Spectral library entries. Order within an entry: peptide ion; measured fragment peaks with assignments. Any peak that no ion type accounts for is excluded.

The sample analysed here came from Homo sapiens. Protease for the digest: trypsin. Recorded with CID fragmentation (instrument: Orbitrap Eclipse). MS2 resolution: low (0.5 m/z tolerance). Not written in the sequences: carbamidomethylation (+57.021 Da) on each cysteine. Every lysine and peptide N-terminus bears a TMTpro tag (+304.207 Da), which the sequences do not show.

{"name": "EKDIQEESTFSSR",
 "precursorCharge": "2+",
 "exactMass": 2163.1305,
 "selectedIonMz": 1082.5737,
 "peakList": [[666.30, 0.05, "y(6)-H2O"], [684.36, 0.23, "y(6)"], [795.36, 0.08, "y(7)-H2O"], [813.38, 0.26, "y(7)"], [838.50, 0.06, "a(2)"], [866.11, 0.41, "y(12)++"], [908.54, 0.10, "b(10)++"], [942.58, 0.18, "y(8)"], [943.50, 0.08, "y(8) iso1"], [953.63, 0.07, "a(3)"], [964.51, 0.06, "b(3)-NH3"], [981.55, 1.00, "b(3)"], [982.58, 0.12, "b(3) iso1"], [1094.71, 0.05, "b(4)"], [1165.51, 0.05, "y(10)-H2O"], [1183.54, 0.94, "y(10)"], [1184.53, 0.28, "y(10) iso1"], [1222.75, 0.11, "b(5)"], [1223.71, 0.06, "b(5) iso1"], [1298.58, 0.14, "y(11)"], [1299.57, 0.04, "y(11) iso1"], [1351.82, 0.19, "b(6)"], [1480.76, 0.23, "b(7)"], [1567.90, 0.06, "b(8)"], [1730.87, 0.09, "y(12)"], [1990.00, 0.05, "b(12)"], [1991.00, 0.07, "b(12) iso1"]]}
Chance of being right: 99%

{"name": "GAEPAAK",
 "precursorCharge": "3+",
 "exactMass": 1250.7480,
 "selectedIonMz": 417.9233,
 "peakList": [[330.10, 0.10, "b(4)++"], [345.65, 0.25, "y(4)++"], [401.48, 0.23, "b(6)++ or y(5)-H2O++"], [451.33, 1.00, "y(1)"], [452.22, 0.12, "y(1) iso1"], [505.35, 0.17, "y(2)-NH3"], [506.33, 0.03, "y(2)-NH3 iso1"], [562.31, 0.04, "b(3)"], [576.35, 0.16, "y(3)-NH3"], [577.36, 0.03, "y(3)-NH3 iso1"], [659.39, 0.03, "b(4)"], [690.41, 0.16, "y(4)"]]}
Chance of being right: 95%

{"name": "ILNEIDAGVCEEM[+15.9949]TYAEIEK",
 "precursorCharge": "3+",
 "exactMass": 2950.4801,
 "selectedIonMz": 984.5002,
 "peakList": [[418.28, 0.08, "b(1)"], [451.27, 0.36, "y(1)"], [452.25, 0.08, "y(1) iso1"], [531.31, 0.08, "b(2)"], [562.34, 0.15, "y(2)-H2O"], [565.97, 0.14, "b(8)++"], [580.35, 1.00, "y(2)"], [581.35, 0.23, "y(2) iso1"], [693.40, 0.50, "y(3)"], [694.41, 0.11, "y(3) iso1"], [774.53, 0.10, "b(4)"], [822.44, 0.41, "y(4)"], [823.47, 0.15, "y(4) iso1"], [852.97, 0.11, "y(11)-H2O++"], [862.08, 0.19, "y(11)++"], [875.47, 0.09, "y(5)-H2O"], [887.55, 0.26, "b(5)"], [888.53, 0.16, "b(5) iso1"], [893.48, 0.50, "y(5)"], [894.44, 0.16, "y(5) iso1"], [897.93, 0.08, "b(13)++"], [939.59, 0.24, "b(14)-H2O++"], [948.65, 0.17, "b(14)++"], [966.48, 0.19, "y(14)-H2O++"], [1002.48, 0.20, "b(6)"], [1003.44, 0.09, "b(6) iso1"], [1021.11, 0.99, "b(15)-H2O++"], [1030.14, 0.30, "b(15)++"], [1056.60, 0.22, "y(6)"], [1057.47, 0.14, "y(6) iso1"], [1065.64, 0.37, "b(16)++"], [1073.67, 0.45, "b(7)"], [1074.63, 0.16, "b(7) iso1"], [1121.14, 0.33, "b(17)-H2O++"], [1129.86, 0.28, "b(17)++"], [1130.56, 0.47, "b(8)"], [1131.56, 0.11, "b(8) iso1"], [1177.66, 0.08, "b(18)-H2O++"], [1186.70, 0.51, "b(18)++"], [1229.63, 0.50, "b(9)"], [1230.63, 0.36, "b(9) iso1"], [1251.13, 0.15, "b(19)++"], [1389.67, 0.11, "b(10)"], [1390.68, 0.07, "b(10) iso1"], [1518.67, 0.12, "b(11)"], [1519.70, 0.07, "b(11) iso1"], [1647.75, 0.08, "b(12)"], [1648.69, 0.07, "b(12) iso1"]]}
Chance of being right: 99%